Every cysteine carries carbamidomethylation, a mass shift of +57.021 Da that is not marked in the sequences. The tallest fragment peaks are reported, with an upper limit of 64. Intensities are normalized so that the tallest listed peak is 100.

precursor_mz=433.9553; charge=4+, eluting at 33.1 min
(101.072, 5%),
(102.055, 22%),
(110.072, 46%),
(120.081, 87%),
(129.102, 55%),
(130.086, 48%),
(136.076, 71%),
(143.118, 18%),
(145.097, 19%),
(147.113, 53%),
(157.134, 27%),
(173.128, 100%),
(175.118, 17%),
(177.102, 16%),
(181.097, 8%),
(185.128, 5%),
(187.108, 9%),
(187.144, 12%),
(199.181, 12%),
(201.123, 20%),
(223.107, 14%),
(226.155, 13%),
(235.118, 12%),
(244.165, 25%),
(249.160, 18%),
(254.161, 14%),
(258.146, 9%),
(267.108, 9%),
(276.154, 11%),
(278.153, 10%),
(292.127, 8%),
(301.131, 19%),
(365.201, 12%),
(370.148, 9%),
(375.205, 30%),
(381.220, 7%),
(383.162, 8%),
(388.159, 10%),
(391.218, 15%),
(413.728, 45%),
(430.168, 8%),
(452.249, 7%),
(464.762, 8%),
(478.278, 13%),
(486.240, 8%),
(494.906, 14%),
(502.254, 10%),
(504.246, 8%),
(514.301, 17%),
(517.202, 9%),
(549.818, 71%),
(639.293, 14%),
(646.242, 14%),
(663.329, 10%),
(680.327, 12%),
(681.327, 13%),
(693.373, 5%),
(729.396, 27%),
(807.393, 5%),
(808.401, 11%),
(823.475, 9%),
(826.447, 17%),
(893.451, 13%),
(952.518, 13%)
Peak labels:
147.113	y1
278.153	y2
375.205	y3
504.246	y4
729.396	y6
365.201	y6^2
826.447	y7
413.728	y7^2
276.154	y7^3
494.906	y12^3
388.159	b3
517.202	b4
646.242	b5
129.102	y1-H2O
130.086	y1-NH3
486.240	y4-H2O
370.148	b3-H2O
223.107	a2
226.155	internal-PK
258.146	internal-KE
267.108	internal-HE
301.131	internal-YH
452.249	internal-PPKE
102.055	immonium E
110.072	immonium H
120.081	immonium F
136.076	immonium Y
Likeliest peptide: SYHEEFNPPKEPMK
Reliability: very high
Calculated monoisotopic mass: 1731.7927 Da | Precursor error: -0.3 ppm | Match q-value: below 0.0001 | Source protein: Adenylate kinase 2, mitochondrial (AK2, P54819) | Order taken from the database: S1-Y2, F6-N7, P9-K10

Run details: In terms of species, the sample is from Homo sapiens. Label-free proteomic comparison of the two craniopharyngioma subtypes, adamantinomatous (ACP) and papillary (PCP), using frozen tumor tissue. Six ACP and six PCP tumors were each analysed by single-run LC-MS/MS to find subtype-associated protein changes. Sample conditions: material: tumor tissue; clinical group: papillary craniopharyngioma. Proteins were proteolysed with trypsin. Measured on Q Exactive Plus (HCD).